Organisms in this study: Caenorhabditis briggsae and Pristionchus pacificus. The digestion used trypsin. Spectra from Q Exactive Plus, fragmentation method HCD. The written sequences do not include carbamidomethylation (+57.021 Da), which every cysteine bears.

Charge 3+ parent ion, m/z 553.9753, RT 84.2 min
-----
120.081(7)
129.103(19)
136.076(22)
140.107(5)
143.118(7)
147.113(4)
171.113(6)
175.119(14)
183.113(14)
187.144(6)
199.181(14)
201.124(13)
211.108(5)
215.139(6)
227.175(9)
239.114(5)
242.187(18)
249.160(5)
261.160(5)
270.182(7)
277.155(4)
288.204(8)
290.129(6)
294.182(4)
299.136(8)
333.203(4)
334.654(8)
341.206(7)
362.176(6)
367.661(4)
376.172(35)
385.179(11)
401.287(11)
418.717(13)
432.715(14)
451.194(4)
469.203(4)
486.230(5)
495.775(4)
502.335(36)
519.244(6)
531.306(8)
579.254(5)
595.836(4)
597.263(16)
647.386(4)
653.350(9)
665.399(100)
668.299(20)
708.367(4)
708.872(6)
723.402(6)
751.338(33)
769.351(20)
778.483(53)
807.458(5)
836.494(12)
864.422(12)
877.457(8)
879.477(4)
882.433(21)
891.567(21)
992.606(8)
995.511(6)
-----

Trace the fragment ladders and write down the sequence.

At charge 3+, a precursor m/z of 553.9753 gives a neutral mass of 1658.904 Da.

Here is the y series, read from the C-terminus and starting from water plus a proton (19.018):
y1 175.119: +156.101 = R
y2 288.204: +113.085 = L/I
y3 401.287: +113.083 = L/I
y4 502.335: +101.048 = T
y5 665.399: +163.064 = Y
y6 778.483: +113.084 = L/I
y7 891.567: +113.084 = L/I
y8 992.606: +101.039 = T
Delta (MH+ - last y): 667.31 = an unread stretch

Reading the b ions from the N-terminus, with a proton (1.007) as the start:
b2 239.114: +238.107 = maybe H + T; order not shown
b4 469.203: +230.089 = maybe E + T, or M + V; order not shown
b5 597.263: +128.060 = Q
b6 668.299: +71.036 = A
b7 769.351: +101.052 = T
b8 882.433: +113.082 = L/I
b9 995.511: +113.078 = L/I

These steps get as far as [238.107 Da][230.089 Da]QATLLYTLLR, leaving the gaps open. I and L are not distinguished.

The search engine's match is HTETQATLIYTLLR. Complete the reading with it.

238.107 Da is HT, whose residues add up to 238.107.
230.089 Da is ET, whose residues add up to 230.090.
Total: 1658.899 Da calculated, 1658.904 Da from the precursor.

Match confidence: 99%
Labelled peaks: y5+ = 665.399, y6+ = 778.483, y4+ = 502.335, b7-H2O++ = 376.172, b7-H2O+ = 751.338, Y immonium = 136.076, y7+ = 891.567, b8+ = 882.433, b7+ = 769.351, b6+ = 668.299, b5+ = 597.263, y1+ = 175.119, int LI-CO = 199.181, b8-H2O++ = 432.715, b8-H2O+ = 864.422, b7++ = 385.179, y3+ = 401.287, int LI = 227.175, b6++ = 334.654, y8+ = 992.606, b5++ = 299.136, y2+ = 288.204, b9+ = 995.511, b5-H2O++ = 290.129, int TL-CO = 187.144, int TL = 215.139, int IY-CO = 249.160, b2+ = 239.114, b5-H2O+ = 579.254, y5-H2O+ = 647.386, b4+ = 469.203, b4-H2O+ = 451.194, int IY = 277.155, y5++ = 333.203